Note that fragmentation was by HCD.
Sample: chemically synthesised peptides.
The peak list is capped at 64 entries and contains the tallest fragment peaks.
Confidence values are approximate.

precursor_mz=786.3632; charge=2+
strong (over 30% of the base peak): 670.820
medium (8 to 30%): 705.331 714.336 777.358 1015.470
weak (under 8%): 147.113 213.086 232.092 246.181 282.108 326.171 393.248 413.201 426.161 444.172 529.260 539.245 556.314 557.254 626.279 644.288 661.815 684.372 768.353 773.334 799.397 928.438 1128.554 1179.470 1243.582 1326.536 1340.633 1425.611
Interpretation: SGSPDLSEDQYFVK (confidence 99%)
Formula: C69H102N16O26
Calculated mass: 1570.7151 Da
Mass error: -2.1 ppm
Measured neutral mass: 1570.712 Da
Labelled peaks:
y1 147.113
internal PD 213.086
b3 232.092
y2 246.181
internal PDL 326.171
y3 393.248
internal SPDL 413.201
b5-H2O 426.161
b5 444.172
a6 529.260
b6-H2O 539.245
y4 556.314
b6 557.254
b7-H2O 626.279
b7 644.288
y11-H2O^2 661.815
y11^2 670.820
y5 684.372
y12-H2O^2 705.331
y12^2 714.336
b8 773.334
precursor-H2O^2 777.358
y6 799.397
y7 928.438
y8 1015.470
y9 1128.554
b11 1179.470
y10 1243.582
b12 1326.536
y11 1340.633
b13 1425.611